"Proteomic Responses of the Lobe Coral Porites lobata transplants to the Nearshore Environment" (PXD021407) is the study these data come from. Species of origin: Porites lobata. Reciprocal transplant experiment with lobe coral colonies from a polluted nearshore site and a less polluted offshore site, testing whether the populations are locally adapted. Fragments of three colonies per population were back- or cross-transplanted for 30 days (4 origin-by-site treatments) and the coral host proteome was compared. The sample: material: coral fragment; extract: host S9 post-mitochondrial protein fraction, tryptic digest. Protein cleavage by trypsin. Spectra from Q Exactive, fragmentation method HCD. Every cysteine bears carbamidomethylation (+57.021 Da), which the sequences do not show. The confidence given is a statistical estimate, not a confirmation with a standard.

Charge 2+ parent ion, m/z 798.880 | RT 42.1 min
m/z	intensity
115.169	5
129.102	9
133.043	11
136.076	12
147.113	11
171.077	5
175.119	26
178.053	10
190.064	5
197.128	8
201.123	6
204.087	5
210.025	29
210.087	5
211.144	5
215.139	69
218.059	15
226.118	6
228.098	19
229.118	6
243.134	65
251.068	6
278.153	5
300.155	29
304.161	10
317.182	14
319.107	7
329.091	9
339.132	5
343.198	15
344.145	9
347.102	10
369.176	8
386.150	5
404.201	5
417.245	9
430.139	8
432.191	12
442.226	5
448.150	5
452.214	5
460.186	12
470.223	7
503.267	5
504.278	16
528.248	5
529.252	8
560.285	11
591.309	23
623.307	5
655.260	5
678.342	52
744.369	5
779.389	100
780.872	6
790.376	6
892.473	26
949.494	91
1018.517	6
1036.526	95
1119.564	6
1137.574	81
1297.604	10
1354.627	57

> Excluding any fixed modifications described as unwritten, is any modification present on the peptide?
No reportable modification.

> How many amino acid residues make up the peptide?
15 residues in total.

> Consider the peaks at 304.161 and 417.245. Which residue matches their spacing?
The separation is 113.084, consistent with leucine or isoleucine (L/I) at residue mass 113.084.

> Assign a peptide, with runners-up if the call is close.
LEGCTSGLTSSSLER - 99%

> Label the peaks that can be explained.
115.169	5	?
129.102	9	?
133.043	11	Imm-C(cam)
136.076	12	?
147.113	11	?
171.077	5	?
175.119	26	y1
178.053	10	?
190.064	5	internal-GC-CO
197.128	8	?
201.123	6	internal-SL
204.087	5	?
210.025	29	?
210.087	5	?
211.144	5	?
215.139	69	a2
218.059	15	internal-GC
226.118	6	?
228.098	19	?
229.118	6	?
243.134	65	b2
251.068	6	?
278.153	5	?
300.155	29	b3
304.161	10	y2
317.182	14	?
319.107	7	internal-GCT
329.091	9	internal-EGC-H2O
339.132	5	?
343.198	15	?
344.145	9	?
347.102	10	internal-EGC
369.176	8	?
386.150	5	?
404.201	5	?
417.245	9	y3
430.139	8	?
432.191	12	a4
442.226	5	?
448.150	5	internal-EGCT
452.214	5	?
460.186	12	b4
470.223	7	?
503.267	5	?
504.278	16	y4
528.248	5	?
529.252	8	?
560.285	11	y11-H2O(2+)
591.309	23	y5
623.307	5	?
655.260	5	?
678.342	52	y6
744.369	5	?
779.389	100	y7
780.872	6	?
790.376	6	?
892.473	26	y8
949.494	91	y9
1018.517	6	y10-H2O
1036.526	95	y10
1119.564	6	y11-H2O
1137.574	81	y11
1297.604	10	y12
1354.627	57	y13